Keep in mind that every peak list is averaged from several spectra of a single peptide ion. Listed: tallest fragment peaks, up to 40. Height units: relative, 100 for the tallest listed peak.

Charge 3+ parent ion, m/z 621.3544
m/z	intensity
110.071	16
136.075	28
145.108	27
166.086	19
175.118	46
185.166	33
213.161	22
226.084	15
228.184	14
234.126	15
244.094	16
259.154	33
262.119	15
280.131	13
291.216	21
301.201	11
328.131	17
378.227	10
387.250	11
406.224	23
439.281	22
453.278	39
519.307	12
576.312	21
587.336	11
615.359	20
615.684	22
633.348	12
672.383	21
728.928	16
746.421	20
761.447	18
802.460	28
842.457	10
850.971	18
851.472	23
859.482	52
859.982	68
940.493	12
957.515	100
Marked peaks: 175.118 is y_1 | 576.312 is y_5 | 746.421 is y_7 | 957.515 is y_9 | 615.359 is y_10^2 | 672.383 is y_11^2 | 728.928 is y_12^2 | 802.460 is y_13^2 | 259.154 is b_1 | 406.224 is b_2 | 519.307 is b_3 | 633.348 is b_4 | 453.278 is b_5^2 | 587.336 is b_8^2 | 842.457 is y_8-H2O | 940.493 is y_9-NH3 | 378.227 is a_2 | 615.684 is parent-NH3^3 | 387.250 is NK(itraq4) internal | 145.108 is cleaved tag
Top hit: (itraq4)-NFINK(itraq4)PNGLSNSLR
Assignment confidence: very strong, 99%
Modifications: an iTRAQ 4-plex tag on the N-terminus and an iTRAQ 4-plex tag on K5 | Explained intensity: 52% | Order not fixed by the main ion series: P6-N7, S10-L13

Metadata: The sample was prepared from Plasmodium falciparum. The peptide ions were fragmented by HCD.